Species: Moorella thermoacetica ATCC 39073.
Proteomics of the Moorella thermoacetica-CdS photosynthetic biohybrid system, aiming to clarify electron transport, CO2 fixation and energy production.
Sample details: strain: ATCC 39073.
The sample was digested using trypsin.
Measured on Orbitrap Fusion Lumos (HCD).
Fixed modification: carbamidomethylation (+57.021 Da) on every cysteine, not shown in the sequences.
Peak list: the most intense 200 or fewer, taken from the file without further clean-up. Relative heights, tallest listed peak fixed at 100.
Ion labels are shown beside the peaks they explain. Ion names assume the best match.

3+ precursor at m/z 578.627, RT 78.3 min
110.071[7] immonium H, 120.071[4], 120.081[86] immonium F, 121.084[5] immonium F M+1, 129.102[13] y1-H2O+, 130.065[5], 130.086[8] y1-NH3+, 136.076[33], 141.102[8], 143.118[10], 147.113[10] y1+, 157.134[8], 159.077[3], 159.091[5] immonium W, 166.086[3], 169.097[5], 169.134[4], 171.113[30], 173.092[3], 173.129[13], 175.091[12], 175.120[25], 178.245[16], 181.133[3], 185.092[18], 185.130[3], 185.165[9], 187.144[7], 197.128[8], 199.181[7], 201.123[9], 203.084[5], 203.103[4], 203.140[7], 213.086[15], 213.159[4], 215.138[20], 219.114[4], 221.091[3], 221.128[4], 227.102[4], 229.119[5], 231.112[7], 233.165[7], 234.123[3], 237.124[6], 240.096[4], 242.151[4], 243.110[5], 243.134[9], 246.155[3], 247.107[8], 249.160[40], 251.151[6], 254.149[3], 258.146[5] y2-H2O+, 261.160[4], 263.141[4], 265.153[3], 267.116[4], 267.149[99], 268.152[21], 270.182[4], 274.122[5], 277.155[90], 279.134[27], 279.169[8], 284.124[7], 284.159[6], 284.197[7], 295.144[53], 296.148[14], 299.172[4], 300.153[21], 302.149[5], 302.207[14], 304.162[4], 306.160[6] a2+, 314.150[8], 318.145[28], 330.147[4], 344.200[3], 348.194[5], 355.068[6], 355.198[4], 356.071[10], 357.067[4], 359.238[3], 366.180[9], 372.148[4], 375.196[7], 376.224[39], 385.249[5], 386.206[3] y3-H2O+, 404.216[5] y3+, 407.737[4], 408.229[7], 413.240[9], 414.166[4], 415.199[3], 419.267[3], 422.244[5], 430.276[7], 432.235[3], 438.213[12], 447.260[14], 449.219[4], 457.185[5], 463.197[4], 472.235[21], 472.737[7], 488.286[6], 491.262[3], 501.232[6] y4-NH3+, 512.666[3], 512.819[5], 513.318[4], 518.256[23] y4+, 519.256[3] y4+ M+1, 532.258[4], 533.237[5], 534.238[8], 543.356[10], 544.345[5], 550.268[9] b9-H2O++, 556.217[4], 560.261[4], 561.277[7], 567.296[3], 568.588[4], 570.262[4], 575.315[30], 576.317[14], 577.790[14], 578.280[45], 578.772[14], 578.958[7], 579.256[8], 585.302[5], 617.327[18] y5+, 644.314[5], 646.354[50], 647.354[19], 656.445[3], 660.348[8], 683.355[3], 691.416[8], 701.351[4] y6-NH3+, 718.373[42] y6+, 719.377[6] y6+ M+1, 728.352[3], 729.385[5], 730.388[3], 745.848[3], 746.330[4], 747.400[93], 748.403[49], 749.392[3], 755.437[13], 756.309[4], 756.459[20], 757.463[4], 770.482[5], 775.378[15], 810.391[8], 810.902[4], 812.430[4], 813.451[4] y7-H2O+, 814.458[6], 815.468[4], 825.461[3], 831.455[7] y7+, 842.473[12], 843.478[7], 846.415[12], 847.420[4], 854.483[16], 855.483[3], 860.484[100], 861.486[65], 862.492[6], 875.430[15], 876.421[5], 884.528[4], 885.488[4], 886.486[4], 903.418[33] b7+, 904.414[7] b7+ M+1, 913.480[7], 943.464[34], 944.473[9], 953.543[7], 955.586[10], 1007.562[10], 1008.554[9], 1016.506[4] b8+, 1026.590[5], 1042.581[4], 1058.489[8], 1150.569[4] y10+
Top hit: FWLHN(deam)GFITVNQEK
Est. probability: 0.80